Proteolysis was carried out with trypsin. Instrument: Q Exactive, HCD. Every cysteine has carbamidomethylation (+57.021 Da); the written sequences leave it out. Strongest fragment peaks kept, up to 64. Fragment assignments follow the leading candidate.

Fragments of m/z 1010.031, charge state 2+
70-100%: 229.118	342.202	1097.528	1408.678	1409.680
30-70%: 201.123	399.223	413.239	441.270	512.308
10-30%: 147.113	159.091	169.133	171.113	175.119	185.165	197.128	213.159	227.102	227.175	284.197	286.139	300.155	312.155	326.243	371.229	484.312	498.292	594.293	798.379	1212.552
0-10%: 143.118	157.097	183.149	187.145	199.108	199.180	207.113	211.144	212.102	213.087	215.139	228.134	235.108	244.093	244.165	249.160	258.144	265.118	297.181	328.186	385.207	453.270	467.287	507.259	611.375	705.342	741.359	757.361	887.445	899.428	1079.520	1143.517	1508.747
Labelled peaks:
m/z 147.113: y1 +K
m/z 507.259: y4 +TQM
m/z 594.293: y5 +S
m/z 741.359: y6 +F
m/z 798.379: y7 +G
m/z 899.428: y8 +T
m/z 1097.528: y10 +PT
m/z 1212.552: y11 +D
m/z 1408.678: y13 +PV
m/z 229.118: b2 +DL
m/z 342.202: b3 +L
m/z 441.270: b4 +V
m/z 512.308: b5 +A
m/z 611.375: b6 +V
m/z 1079.520: y10-18
m/z 201.123: a2
m/z 484.312: a5
m/z 143.118: internal-VA-28
m/z 169.133: internal-VP-28
m/z 171.113: internal-VA
m/z 185.165: internal-LV-28
m/z 197.128: internal-VP
m/z 199.108: internal-PT
m/z 199.180: internal-LL-28
m/z 207.113: internal-FS-28
m/z 213.087: internal-DP
m/z 213.159: internal-LV
m/z 227.175: internal-LL
m/z 235.108: internal-FS
m/z 284.197: internal-LVA
m/z 300.155: internal-PTT
m/z 312.155: internal-PVD
m/z 326.243: internal-LLV
m/z 1409.680: y13 13C
Suggested sequence: DLLVAVPVDPTTGFSTQMK, confident
Theoretical neutral mass: 2018.0394 Da; Intensity explained: 74%; Backbone bonds with an ion: 13 of 18; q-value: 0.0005; Observed mass: 2018.047 Da; Order taken from the database: D1-L2, P7-V8, P10-T11, T16-M18